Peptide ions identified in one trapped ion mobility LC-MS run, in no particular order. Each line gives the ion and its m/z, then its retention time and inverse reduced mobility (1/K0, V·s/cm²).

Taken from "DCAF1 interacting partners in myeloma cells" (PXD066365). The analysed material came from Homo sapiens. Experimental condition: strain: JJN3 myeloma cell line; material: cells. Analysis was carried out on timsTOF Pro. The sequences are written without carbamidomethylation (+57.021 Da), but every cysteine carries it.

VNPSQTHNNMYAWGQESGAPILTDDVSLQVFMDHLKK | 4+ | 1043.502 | 103.4 min | 1.083
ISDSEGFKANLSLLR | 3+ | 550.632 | 78.9 min | 0.819
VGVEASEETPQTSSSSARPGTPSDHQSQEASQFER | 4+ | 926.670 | 52.3 min | 0.951
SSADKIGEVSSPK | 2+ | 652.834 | 33.8 min | 0.931
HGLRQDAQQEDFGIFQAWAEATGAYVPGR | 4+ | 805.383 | 106.1 min | 0.970
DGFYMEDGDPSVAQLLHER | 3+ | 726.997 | 95.3 min | 0.975
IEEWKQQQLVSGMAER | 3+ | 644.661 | 66.1 min | 0.836
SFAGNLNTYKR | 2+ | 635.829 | 43.0 min | 0.954
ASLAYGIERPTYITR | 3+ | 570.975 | 67.9 min | 0.806
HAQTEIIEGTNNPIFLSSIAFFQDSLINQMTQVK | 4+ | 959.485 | 117.6 min | 1.124
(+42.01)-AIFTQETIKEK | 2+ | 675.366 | 51.9 min | 0.978
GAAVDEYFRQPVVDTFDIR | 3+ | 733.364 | 94.6 min | 0.903
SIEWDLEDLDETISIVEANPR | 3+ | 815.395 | 113.2 min | 1.038
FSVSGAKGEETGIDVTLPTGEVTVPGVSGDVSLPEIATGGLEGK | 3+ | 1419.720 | 107.9 min | 1.185
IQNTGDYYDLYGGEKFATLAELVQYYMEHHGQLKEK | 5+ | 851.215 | 108.1 min | 1.022
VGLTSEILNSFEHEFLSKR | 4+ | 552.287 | 106.4 min | 0.819